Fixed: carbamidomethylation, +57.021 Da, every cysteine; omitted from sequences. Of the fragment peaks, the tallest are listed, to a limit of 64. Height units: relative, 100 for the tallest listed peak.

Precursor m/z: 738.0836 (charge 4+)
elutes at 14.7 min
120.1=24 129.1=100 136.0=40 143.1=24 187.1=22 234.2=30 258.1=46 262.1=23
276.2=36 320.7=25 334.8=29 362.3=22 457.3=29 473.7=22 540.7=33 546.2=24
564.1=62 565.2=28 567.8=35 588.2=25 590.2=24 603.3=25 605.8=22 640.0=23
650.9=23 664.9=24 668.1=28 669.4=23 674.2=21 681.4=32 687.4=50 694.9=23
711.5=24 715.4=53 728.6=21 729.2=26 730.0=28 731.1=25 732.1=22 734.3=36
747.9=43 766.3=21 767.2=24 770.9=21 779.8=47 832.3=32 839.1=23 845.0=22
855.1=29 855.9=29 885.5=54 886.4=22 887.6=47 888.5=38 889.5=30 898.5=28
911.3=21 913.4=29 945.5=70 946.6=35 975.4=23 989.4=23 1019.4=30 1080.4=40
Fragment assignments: 276.2 -> y2 | 885.5 -> y7 | 650.9 -> y11^2 | 715.4 -> y12^2 | 779.8 -> y13^2 | 945.5 -> y16^2 | 1019.4 -> y17^2 | 334.8 -> b6^2 | 913.4 -> b8 | 457.3 -> b8^2 | 588.2 -> b10^2 | 687.4 -> b12-H2O^2 | 129.1 -> y1-H2O or b2^2 | 120.1 -> imm. F | 136.0 -> imm. Y | 886.4 -> y7 isotope
Suggested sequence: KKPSQVMNFDSEEEDTAKPM(ox)SYDEK
Posterior probability: 99%
Mods: oxidation on M20
Chemical formula: C124H193N31O48S2
Precursor error: -0.1 ppm
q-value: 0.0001
Source protein: Homeotic protein female sterile (fs(1)h, P13709)
Location: 933-957
Observed mass: 2948.305 Da

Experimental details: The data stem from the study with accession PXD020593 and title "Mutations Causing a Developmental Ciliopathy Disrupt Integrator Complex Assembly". Species in the dataset: Drosophila melanogaster and Homo sapiens. Sample conditions: strain: S2. Digestion: trypsin. Instrument of acquisition: Orbitrap Fusion. Fragment tolerance: 0.5 m/z.